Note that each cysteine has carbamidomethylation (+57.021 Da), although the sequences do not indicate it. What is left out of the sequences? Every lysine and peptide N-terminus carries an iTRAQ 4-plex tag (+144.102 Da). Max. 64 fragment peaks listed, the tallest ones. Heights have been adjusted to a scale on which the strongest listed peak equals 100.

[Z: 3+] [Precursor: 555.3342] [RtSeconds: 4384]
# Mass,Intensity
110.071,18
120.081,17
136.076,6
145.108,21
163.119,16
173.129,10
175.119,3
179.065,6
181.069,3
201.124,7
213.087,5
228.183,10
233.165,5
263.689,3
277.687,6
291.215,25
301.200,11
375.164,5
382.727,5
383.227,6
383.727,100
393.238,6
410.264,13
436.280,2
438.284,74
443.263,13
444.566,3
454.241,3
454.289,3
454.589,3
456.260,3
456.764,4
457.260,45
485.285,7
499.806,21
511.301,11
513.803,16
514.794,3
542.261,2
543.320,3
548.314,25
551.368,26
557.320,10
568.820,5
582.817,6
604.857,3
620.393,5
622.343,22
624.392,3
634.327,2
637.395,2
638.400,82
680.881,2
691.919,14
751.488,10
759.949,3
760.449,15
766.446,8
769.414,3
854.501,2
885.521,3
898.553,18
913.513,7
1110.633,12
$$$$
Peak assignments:
291.215 y1
438.284 y2
551.368 y3
638.400 y4
751.488 y5
898.553 y6
1110.633 y8
691.919 y9^2
277.687 b2^2
766.446 b4
383.727 b4^2
913.513 b5
457.260 b5^2
513.803 b6^2
557.320 b7^2
620.393 y4-H2O
548.314 b7-H2O^2
604.857 b8-H2O^2
885.521 a5
173.129 IS-CO internal
201.124 IS internal
213.087 PD internal
485.285 KPD internal
110.071 imm H
120.081 imm F
145.108 cleaved tag
Top hit: HKPDFISLFK
Certainty: very high
Modified residues: only the fixed ones; Elemental formula: C72[13C]9H126N17[15N]3O17; Precursor error: -0.9 ppm; Bonds covered: 8 of 9; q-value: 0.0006; Species: Homo sapiens; Neutral mass: 1662.981 Da; Order not fixed by the main ion series: P3-D4

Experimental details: The sample was taken from Homo sapiens. The sample: strain: HCT116; material: cells; health: colorectal cancer; itraq mix: metastatic clone (116, 117) vs non-metastatic parent clone (114, 115). Proteolysis was carried out with trypsin. MS instrument: LTQ Orbitrap Velos.